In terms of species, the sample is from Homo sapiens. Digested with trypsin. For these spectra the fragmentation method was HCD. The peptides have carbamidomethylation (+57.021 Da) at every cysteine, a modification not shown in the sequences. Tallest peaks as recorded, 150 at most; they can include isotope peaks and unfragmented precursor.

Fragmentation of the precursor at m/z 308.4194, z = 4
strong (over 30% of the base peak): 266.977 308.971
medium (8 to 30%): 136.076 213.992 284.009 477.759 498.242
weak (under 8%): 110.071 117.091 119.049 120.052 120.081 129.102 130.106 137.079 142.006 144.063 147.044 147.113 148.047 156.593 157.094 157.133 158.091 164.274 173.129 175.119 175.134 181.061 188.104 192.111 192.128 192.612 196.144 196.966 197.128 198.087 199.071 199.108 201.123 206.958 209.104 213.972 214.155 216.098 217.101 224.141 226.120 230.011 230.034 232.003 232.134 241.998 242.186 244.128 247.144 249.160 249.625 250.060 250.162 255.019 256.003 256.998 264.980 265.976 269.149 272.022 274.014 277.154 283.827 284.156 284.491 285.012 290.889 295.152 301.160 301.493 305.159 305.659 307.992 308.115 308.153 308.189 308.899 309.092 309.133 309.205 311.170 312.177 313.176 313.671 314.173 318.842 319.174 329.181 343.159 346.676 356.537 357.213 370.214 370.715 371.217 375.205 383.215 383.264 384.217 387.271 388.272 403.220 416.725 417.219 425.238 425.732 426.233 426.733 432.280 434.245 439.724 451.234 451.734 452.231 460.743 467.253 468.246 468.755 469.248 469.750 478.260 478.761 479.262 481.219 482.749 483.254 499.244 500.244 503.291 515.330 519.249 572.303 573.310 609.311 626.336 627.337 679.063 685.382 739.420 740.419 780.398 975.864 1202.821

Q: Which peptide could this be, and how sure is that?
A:
1) YLSQLKDAHR (0.99)

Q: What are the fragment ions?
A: 110.07 (immonium H), 136.08 (immonium Y), 137.08 (immonium Y iso1), 156.59 (y2²⁺), 157.09 (y2²⁺ iso1), 158.09 (y1-NH3), 173.13 (int. LS-CO), 175.12 (y1), 188.10 (int. SQ-CO), 192.11 (y3²⁺), 192.61 (y3²⁺ iso1), 198.09 (int. SQ-H2O), 201.12 (int. LS), 209.10 (int. AH), 216.10 (int. SQ), 217.10 (int. SQ iso1), 242.19 (int. LK), 244.13 (int. KD), 247.14 (y6³⁺), 249.16 (a2), 249.63 (y4²⁺), 250.16 (a2 iso1), 277.15 (b2), 295.15 (y2-NH3), 305.16 (y5-NH3²⁺), 305.66 (y5-NH3²⁺ iso1), 311.17 (int. LSQ-H2O), 312.18 (y2), 313.67 (y5²⁺), 314.17 (y5²⁺ iso1), 318.84 (y8³⁺), 319.17 (y8³⁺ iso1), 329.18 (int. LSQ), 356.54 (y9³⁺), 357.21 (int. LKD), 370.21 (y6²⁺), 370.72 (y6²⁺ iso1), 371.22 (y6²⁺ iso2), 383.22 (y3), 384.22 (y3 iso1), 425.24 (y7-H2O²⁺), 425.73 (y7-NH3²⁺), 426.23 (y7-NH3²⁺ iso1), 426.73 (y7-NH3²⁺ iso2), 434.25 (y7²⁺), 468.76 (y8-H2O²⁺), 469.25 (y8-NH3²⁺), 469.75 (y8-NH3²⁺ iso1), 477.76 (y8²⁺), 478.26 (y8²⁺ iso1), 478.76 (y8²⁺ iso2), 479.26 (y8²⁺ iso3), 481.22 (y4-NH3), 498.24 (y4), 499.24 (y4 iso1), 500.24 (y4 iso2), 609.31 (y5-NH3), 626.34 (y5), 627.34 (y5 iso1), 739.42 (y6), 740.42 (y6 iso1)

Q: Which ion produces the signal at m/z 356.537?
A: That peak, m/z 356.537, is y9³⁺: the last 9 residues (LSQLKDAHR), charge 3+.

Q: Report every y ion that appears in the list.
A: y1, y2, y3, y4, y5, y6, y7, y8 and y9.

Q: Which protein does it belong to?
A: Coatomer subunit epsilon (COPE, O14579), residues 273 to 282.

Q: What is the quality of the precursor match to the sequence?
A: The theoretical value, m/z 308.4202, yields a relative error of -2.6 ppm.